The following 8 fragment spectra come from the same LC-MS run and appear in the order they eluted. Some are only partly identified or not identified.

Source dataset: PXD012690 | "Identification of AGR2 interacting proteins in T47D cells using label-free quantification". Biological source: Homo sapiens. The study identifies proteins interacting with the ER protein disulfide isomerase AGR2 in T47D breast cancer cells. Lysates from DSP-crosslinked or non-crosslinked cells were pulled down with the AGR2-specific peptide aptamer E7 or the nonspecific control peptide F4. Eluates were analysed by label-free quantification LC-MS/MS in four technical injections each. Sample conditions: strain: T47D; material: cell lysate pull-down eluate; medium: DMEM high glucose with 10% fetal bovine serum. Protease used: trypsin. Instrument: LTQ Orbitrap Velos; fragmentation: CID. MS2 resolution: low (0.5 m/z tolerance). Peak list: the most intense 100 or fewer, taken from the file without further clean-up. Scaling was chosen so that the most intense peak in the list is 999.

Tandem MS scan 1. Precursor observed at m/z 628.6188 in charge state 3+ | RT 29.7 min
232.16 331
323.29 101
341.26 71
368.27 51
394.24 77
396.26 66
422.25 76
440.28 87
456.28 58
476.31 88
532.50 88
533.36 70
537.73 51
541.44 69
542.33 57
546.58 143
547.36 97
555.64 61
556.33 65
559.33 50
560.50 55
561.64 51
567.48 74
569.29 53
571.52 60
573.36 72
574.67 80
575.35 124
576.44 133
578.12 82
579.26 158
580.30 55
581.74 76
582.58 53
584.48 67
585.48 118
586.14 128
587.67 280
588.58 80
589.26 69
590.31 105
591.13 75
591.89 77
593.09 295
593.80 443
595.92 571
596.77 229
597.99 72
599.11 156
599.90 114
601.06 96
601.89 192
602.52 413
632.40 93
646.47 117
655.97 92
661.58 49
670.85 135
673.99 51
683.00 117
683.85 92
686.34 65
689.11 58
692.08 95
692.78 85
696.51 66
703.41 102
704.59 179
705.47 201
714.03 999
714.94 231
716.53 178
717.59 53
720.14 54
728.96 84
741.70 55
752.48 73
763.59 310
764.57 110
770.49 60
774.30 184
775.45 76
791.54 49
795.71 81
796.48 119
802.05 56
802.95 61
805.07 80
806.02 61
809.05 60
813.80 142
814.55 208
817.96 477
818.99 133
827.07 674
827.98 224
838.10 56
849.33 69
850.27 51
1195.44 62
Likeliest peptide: unknown

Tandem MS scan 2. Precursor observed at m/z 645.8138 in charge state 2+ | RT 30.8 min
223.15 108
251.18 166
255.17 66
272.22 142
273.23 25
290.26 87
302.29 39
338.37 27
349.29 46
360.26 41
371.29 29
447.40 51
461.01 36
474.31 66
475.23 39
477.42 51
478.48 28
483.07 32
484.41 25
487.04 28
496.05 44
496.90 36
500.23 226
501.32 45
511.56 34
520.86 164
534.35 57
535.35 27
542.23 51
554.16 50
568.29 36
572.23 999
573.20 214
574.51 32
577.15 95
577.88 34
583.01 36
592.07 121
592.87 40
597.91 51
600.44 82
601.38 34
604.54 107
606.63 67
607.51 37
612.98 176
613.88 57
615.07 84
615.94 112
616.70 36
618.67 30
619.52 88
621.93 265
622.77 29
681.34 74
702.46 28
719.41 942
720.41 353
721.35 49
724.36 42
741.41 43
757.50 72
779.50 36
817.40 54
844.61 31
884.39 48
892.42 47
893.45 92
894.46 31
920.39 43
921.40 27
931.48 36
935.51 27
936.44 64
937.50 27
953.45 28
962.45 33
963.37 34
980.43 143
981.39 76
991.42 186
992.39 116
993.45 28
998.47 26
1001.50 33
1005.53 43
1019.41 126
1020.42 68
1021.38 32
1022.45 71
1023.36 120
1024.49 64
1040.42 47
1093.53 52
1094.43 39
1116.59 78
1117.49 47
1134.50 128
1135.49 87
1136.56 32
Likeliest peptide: HLSPDGQYVPR and a sodium ion in place of a proton (+21.982 Da), position not fixed by the fragments
Chance of being right: 90%
Protein match: Anterior gradient protein 2 homolog (AGR2, O95994)
Species: Homo sapiens
Assigned peaks: 272.22 y2 | 371.29 y3 | 534.35 y4 | 719.41 y6 | 953.45 y8 | 1040.42 y9 | 520.86 y9(2+) | 251.18 b2 | 572.23 b5 | 757.50 b7 | 920.39 b8 | 1019.41 b9 | 1116.59 b10 | 255.17 y2-NH3 | 935.51 y8-H2O | 936.44 y8-NH3 | 1022.45 y9-H2O | 554.16 b5-H2O | 1001.50 b9-H2O | 223.15 a2 | 535.35 y4 M+1 | 573.20 b5 M+1 | 720.41 y6 M+1 | 921.40 b8 M+1 | 937.50 y8-NH3 M+1 | 1020.42 b9 M+1 | 1117.49 b10 M+1

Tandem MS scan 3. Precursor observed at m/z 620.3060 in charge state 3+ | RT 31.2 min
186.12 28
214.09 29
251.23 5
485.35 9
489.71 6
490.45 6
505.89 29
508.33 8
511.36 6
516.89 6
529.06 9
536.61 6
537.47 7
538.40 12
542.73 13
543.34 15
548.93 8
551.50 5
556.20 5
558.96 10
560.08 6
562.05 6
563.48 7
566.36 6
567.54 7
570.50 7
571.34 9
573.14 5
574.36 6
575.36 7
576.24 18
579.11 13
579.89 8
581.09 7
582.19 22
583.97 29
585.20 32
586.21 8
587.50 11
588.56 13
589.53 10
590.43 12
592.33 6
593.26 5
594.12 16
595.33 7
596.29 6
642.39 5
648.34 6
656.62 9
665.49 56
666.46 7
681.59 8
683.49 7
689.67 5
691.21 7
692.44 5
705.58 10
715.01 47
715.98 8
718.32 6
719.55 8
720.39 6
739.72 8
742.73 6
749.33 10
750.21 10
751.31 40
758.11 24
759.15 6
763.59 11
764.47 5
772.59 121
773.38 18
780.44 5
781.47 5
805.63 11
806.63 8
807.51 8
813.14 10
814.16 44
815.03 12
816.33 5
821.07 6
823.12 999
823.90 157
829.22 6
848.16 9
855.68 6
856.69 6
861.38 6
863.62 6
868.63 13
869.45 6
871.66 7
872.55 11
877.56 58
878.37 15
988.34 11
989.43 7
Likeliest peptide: N(+0.98)VTDVVNTC(+57.02)HDAGISKK
Chance of being right: 35%
Competing matches: NVTDVVNTC(+57.02)HDAGISKK via the M+1 peak (25%); NVTDVVN(+0.98)TC(+57.02)HDAGISKK (20%)
Protein match: RNA-splicing ligase RtcB homolog (RTCB, Q9Y3I0)
Species: Homo sapiens
Assigned peaks under the best match: 665.49 y12(2+) | 715.01 y13(2+) | 772.59 y14(2+) | 823.12 y15(2+) | 582.19 y16(3+)

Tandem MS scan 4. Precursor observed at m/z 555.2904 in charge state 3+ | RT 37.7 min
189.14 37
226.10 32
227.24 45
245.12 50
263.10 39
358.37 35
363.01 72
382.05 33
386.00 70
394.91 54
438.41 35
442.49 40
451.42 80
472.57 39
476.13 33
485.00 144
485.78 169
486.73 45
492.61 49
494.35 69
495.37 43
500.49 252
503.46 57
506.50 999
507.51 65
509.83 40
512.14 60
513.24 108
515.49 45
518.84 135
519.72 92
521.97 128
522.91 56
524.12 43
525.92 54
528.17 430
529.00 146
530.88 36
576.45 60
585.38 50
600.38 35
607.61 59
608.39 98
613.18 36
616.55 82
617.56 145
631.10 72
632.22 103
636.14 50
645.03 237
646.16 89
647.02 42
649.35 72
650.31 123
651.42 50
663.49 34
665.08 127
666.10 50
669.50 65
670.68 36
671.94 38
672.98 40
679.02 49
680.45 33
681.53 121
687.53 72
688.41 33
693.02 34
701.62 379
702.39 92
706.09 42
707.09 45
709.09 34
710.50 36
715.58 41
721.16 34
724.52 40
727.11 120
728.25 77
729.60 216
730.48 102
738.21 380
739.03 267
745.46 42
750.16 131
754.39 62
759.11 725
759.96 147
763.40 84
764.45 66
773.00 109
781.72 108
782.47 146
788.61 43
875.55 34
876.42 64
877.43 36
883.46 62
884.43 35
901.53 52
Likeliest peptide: TSNKPLM(+15.99)IIHHLDE
Chance of being right: 99%
Protein match: Anterior gradient protein 2 homolog (AGR2, O95994)
Species: Homo sapiens
Assigned peaks: 263.10 y2 | 513.24 y4 | 650.31 y5 | 763.40 y6 | 876.42 y7 | 617.56 y10(2+) | 681.53 y11(2+) | 738.21 y12(2+) | 781.72 y13(2+) | 521.97 y13(3+) | 189.14 b2 | 528.17 b5 | 901.53 b8 | 645.03 b11(2+) | 701.62 b12(2+) | 759.11 b13(2+) | 506.50 b13(3+) | 632.22 y5-H2O | 608.39 y10-H2O(2+) | 729.60 y12-H2O(2+) | 773.00 y13-H2O(2+) | 529.00 b5 M+1 | 651.42 y5 M+1 | 877.43 y7 M+1

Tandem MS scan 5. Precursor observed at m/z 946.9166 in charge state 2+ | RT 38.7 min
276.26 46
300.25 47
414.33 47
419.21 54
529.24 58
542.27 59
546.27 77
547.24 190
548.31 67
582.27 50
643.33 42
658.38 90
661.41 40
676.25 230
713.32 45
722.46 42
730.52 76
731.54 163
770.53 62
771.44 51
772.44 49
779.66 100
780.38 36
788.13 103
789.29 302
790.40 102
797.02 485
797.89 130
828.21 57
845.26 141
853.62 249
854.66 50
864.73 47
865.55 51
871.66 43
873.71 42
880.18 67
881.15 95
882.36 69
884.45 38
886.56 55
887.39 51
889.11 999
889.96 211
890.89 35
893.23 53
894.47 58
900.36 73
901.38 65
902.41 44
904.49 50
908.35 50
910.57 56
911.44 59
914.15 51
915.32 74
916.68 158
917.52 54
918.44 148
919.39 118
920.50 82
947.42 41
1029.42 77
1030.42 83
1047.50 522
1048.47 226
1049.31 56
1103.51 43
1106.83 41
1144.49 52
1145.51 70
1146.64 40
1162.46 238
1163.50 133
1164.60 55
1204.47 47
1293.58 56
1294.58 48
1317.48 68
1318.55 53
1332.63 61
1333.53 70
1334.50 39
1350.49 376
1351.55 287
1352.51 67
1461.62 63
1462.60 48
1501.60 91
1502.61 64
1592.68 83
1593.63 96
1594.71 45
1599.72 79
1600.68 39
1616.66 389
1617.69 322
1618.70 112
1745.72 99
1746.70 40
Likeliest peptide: DAINQGMDEELERDEK via the M+1 peak
Chance of being right: 90%
Protein match: Pyruvate dehydrogenase E1 component subunit beta, mitochondrial (PDHB, P11177)
Species: Homo sapiens
Assigned peaks: 547.24 y4 | 676.25 y5 | 789.29 y6 | 918.44 y7 | 1047.50 y8 | 1162.46 y9 | 1293.58 y10 | 1350.49 y11 | 1592.68 y13 | 797.02 y13(2+) | 853.62 y14(2+) | 889.11 y15(2+) | 300.25 b3 | 542.27 b5 | 845.26 b8 | 1103.51 b10 | 1501.60 b13 | 1616.66 b14 | 1745.72 b15 | 529.24 y4-H2O | 900.36 y7-H2O | 1029.42 y8-H2O | 1030.42 y8-NH3 | 1144.49 y9-H2O | 1145.51 y9-NH3 | 1333.53 y11-NH3 | 1461.62 y12-NH3 | 582.27 b6-NH3 | 713.32 b7-NH3 | 828.21 b8-NH3 | 1317.48 a12 | 548.31 y4 M+1 | 790.40 y6 M+1 | 1048.47 y8 M+1 | 1146.64 y9-NH3 M+1 | 1163.50 y9 M+1 | 1294.58 y10 M+1 | 1334.50 y11-NH3 M+1 | 1351.55 y11 M+1 | 1462.60 y12-NH3 M+1 | 1502.61 b13 M+1 | 1593.63 y13 M+1 | 1617.69 b14 M+1 | 1746.70 b15 M+1

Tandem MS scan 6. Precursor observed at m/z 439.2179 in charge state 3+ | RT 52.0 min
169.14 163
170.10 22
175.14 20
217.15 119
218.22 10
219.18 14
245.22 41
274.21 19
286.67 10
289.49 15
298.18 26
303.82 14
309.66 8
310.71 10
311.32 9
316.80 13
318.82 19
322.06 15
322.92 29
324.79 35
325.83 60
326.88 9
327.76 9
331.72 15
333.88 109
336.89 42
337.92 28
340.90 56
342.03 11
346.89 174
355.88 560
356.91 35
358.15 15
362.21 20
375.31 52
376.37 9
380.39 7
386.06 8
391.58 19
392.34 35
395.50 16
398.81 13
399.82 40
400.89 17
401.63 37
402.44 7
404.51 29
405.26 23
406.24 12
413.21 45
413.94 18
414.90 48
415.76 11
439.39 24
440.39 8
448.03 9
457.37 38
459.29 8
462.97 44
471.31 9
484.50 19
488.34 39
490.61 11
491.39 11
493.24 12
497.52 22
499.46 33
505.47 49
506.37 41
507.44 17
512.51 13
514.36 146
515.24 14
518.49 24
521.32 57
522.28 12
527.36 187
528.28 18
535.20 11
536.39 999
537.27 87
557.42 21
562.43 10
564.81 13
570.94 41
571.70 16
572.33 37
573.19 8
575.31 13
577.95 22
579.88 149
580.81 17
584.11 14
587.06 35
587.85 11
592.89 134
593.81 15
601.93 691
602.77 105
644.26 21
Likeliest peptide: IMFVDPSLTVR and a calcium ion in place of two protons (+37.947 Da), position not fixed by the fragments
Chance of being right: 90%
Assigned peaks: 175.14 y1 | 375.31 y3 | 488.34 y4 | 413.21 y7(2+) | 536.39 y9(2+) | 601.93 y10(2+) | 245.22 b2 | 392.34 b3 | 644.26 b5 | 527.36 y9-H2O(2+) | 592.89 y10-H2O(2+) | 217.15 a2 | 376.37 y3 M+1

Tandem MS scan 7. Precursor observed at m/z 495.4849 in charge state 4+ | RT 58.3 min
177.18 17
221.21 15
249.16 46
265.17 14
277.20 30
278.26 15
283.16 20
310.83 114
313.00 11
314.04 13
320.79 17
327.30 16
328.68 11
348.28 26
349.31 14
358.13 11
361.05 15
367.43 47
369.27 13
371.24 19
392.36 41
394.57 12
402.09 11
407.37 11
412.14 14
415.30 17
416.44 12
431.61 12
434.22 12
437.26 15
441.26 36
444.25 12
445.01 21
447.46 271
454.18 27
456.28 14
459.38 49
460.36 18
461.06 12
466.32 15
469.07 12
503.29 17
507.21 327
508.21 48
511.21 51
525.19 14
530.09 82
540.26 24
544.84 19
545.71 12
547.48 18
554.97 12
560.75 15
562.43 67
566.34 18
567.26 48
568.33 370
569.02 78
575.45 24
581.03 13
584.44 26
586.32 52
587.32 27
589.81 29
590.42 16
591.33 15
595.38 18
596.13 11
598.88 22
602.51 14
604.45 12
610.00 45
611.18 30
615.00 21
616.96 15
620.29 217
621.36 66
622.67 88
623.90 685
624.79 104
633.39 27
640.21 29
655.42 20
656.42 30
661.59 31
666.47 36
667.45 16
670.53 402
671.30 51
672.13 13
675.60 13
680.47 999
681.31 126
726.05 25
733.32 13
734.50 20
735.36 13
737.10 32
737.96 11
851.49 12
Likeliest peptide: LYAYEPADTALLLDNMK, carrying a calcium ion in place of two protons (+37.947 Da) at an undetermined site
Chance of being right: 90%
Protein match: Anterior gradient protein 2 homolog (AGR2, O95994)
Species: Homo sapiens
Assigned peaks: 392.36 y3 | 507.21 y4 | 620.29 y5 | 310.83 y5(2+) | 459.38 y8(2+) | 586.32 y10(2+) | 670.53 y12(2+) | 277.20 b2 | 348.28 b3 | 511.21 b4 | 640.21 b5 | 567.26 b10(2+) | 623.90 b11(2+) | 680.47 b12(2+) | 249.16 a2 | 508.21 y4 M+1 | 621.36 y5 M+1

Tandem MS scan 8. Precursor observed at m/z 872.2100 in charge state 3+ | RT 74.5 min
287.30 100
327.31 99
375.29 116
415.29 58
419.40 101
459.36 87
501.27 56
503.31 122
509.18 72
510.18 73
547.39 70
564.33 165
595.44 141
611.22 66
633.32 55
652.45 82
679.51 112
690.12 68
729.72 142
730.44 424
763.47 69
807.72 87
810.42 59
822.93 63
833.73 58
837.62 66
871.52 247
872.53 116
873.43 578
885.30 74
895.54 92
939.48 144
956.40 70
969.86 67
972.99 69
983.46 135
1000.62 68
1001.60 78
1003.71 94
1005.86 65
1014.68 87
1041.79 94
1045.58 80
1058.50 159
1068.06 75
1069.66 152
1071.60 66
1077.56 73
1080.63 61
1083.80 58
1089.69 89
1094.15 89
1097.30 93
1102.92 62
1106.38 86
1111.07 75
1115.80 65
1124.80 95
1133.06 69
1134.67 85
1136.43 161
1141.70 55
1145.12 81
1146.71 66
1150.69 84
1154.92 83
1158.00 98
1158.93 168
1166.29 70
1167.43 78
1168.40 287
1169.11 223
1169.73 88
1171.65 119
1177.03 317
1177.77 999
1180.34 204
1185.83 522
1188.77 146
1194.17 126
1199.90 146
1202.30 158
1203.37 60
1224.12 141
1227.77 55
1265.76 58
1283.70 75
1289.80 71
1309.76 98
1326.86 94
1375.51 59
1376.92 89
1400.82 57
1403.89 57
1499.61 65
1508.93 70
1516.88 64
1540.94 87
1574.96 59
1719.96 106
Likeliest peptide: unassigned